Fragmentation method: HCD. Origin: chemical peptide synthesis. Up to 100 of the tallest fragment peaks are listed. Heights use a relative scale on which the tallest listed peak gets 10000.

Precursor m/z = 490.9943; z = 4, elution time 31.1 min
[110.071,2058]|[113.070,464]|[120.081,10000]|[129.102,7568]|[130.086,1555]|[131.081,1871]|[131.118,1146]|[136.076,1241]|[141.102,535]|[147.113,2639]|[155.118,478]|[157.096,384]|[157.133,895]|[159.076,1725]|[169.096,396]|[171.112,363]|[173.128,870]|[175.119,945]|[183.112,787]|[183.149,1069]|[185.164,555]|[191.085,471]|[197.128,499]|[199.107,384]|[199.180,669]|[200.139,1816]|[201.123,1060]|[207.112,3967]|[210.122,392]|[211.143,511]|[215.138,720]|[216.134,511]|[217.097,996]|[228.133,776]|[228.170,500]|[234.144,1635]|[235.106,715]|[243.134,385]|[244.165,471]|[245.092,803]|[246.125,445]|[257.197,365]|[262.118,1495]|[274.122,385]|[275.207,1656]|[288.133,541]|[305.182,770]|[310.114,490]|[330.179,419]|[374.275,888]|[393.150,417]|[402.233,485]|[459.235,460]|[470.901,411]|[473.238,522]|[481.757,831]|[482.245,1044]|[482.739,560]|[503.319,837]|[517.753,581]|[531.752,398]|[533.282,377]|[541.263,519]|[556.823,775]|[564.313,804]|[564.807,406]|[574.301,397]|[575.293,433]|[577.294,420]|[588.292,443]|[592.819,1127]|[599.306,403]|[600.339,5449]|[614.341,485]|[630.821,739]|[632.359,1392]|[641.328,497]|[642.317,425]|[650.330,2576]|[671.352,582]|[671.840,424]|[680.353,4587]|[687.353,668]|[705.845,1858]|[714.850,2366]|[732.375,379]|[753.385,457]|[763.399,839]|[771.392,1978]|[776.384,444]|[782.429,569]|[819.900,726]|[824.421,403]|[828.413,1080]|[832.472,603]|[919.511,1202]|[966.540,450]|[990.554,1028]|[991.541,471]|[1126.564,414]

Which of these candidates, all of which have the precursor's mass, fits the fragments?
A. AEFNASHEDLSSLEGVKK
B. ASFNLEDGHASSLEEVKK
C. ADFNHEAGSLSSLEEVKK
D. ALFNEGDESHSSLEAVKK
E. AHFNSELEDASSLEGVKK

Option B. For the b and y ions, the match counts are 4 for A, 15 for B, 7 for C, 4 for D and 3 for E.

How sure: confident, 99%
Fragment ions:
| m/z | ion |
|---|---|
| 147.11 | y1+ +K |
| 275.21 | y2+ +K |
| 374.28 | y3+ +V |
| 503.32 | y4+ +E |
| 632.36 | y5+ +E |
| 832.47 | y7+ +SL |
| 919.51 | y8+ +S |
| 990.55 | y9+ +A |
| 564.31 | y10++ +H |
| 592.82 | y11++ +G |
| 650.33 | y12++ +D |
| 714.85 | y13++ +E |
| 771.39 | y14++ +L |
| 828.41 | y15++ +N |
| 473.24 | y17++++ +SF |
| 159.08 | b2+ +AS |
| 129.10 | y1-H2O+ |
| 130.09 | y1-NH3+ |
| 257.20 | y2-H2O+ |
| 614.34 | y5-H2O+ |
| 641.33 | y12-H2O++ |
| 705.85 | y13-H2O++ |
| 819.90 | y15-NH3++ |
| 288.13 | b3-H2O+ |
| 131.08 | a2+ |
| 310.11 | int. DGH |
| 110.07 | Imm-H |
| 120.08 | Imm-F |